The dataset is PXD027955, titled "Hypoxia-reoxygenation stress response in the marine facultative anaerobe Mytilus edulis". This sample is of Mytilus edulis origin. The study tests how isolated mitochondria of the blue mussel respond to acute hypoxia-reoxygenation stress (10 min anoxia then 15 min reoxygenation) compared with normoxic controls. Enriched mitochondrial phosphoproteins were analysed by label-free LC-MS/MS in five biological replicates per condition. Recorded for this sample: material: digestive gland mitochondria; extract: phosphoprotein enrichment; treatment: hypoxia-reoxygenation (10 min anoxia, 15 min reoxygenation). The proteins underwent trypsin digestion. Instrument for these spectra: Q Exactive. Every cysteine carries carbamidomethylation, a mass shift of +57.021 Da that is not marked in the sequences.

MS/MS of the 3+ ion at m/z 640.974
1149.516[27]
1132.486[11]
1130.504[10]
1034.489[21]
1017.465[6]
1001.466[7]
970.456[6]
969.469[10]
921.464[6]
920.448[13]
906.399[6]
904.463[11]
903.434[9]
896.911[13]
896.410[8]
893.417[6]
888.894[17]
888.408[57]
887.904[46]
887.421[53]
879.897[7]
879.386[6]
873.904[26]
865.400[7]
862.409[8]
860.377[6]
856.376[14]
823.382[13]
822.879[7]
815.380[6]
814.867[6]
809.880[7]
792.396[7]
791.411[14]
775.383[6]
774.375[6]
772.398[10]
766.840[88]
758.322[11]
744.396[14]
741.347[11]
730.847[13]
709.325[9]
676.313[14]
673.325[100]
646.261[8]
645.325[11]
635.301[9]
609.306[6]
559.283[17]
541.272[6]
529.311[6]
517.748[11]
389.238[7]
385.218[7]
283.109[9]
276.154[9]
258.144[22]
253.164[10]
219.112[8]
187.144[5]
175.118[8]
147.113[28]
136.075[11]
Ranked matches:
1. LRDSSNVDNEMRDIEK | 0.99
Mods: none; Elemental formula: C76H129N25O31S; Calculated monoisotopic mass: 1919.9007 Da; Intensity explained: 69%; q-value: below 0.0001; Source protein: SLC2A13 (MEDL_59130, A0A8S3UT14); Location: 225-240
Marked peaks:
147.113  y_1
276.154  y_2
389.238  y_3
791.411  y_6
920.448  y_7
1034.489  y_8
517.748  y_8^2
1149.516  y_9
385.218  b_3
559.283  b_5
673.325  b_6
772.398  b_7
887.421  b_8
1001.466  b_9
1130.504  b_10
709.325  b_12^2
766.840  b_13^2
823.382  b_14^2
887.904  b_15^2
258.144  y_2-H2O
774.375  y_6-NH3
1017.465  y_8-NH3
1132.486  y_9-NH3
253.164  b_2-NH3
541.272  b_5-H2O
758.322  b_13-NH3^2
814.867  b_14-NH3^2
879.386  b_15-NH3^2
744.396  a_7
635.301  p-NH3^3
888.408  b_15^2 M+1